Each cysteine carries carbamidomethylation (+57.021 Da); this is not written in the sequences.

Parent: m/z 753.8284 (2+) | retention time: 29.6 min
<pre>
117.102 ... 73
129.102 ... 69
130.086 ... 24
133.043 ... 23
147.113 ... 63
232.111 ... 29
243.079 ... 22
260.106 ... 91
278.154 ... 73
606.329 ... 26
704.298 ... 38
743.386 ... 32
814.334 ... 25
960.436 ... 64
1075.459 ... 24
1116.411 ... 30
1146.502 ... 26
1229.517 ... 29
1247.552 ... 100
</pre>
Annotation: 129.102: y1-H2O, 130.086: y1-NH3, 133.043: imm. C(cam), 147.113: y1, 232.111: a2, 260.106: b2, 278.154: y2, 606.329: y6, 704.298: y13++, 743.386: y7, 960.436: y9, 1075.459: y10, 1116.411: b11, 1146.502: y11, 1229.517: b12, 1247.552: y12
Ranking:
  VCTADGCHGSAIMK, high
Precursor mass error: -0.2 ppm
Matched intensity: 86%
Bond coverage: 10 of 13
Protein's organism: Solanum lycopersicum
Neutral mass: 1505.642 Da
Order not shown by the fragments: G6-C7, G9-A11

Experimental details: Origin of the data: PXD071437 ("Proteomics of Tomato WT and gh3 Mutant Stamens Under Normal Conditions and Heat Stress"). The sample under study is from Solanum lycopersicum. Sample details: strain: Micro-Tom; material: stamens from 10 mm floral buds. enzyme=trypsin. Run on Q Exactive.